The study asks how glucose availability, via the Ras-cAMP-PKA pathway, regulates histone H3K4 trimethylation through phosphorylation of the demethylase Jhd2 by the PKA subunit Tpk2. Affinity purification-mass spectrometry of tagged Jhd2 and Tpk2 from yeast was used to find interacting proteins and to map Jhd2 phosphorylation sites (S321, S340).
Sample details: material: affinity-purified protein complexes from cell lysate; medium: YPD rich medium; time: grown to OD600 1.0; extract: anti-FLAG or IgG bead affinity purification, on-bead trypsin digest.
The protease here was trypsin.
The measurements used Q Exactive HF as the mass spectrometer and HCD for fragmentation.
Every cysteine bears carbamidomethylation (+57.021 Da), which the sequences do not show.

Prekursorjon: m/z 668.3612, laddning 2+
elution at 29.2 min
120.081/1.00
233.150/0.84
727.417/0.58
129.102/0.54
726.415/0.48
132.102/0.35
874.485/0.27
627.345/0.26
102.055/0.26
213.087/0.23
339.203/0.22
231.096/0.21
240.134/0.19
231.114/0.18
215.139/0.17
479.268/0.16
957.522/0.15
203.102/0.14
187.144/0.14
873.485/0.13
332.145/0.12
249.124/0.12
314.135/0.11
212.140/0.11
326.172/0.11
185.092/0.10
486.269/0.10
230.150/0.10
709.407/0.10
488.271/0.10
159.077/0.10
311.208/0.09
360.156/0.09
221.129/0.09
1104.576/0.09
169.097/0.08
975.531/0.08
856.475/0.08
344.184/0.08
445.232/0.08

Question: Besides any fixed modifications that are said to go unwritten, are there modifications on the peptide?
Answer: No modifications to list.

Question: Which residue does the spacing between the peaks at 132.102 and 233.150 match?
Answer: The peaks are 101.048 apart, matching threonine (T) with residue mass 101.048.

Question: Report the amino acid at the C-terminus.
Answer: Leucine or isoleucine, symbol L/I.

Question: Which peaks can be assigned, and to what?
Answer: y1 +L = 132.102, y2 +T = 233.150, b2 +TG = 159.077, b7 = 627.345, b8 +V = 726.415, b9 +F = 873.485, y2-H2O = 215.139, y3-H2O = 344.184, y4-H2O = 445.232, int(PA) = 169.097, int(TE-CO) = 203.102, int(TK-H2O) = 212.140, int(TE-H2O) = 213.087, int(FT-CO) = 221.129, int(TK) = 230.150, int(TE) = 231.096, int(FT-H2O) = 231.114, int(PAA) = 240.134, int(FT) = 249.124, int(TET-H2O) = 314.135, int(TET) = 332.145, int(PAAV) = 339.203, int(PAAVF) = 486.269, imm(E) = 102.055, imm(F) = 120.081

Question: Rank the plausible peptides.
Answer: TGTKPAAVFTETL (prob. 99%)

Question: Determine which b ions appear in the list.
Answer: b2, b7, b8 and b9.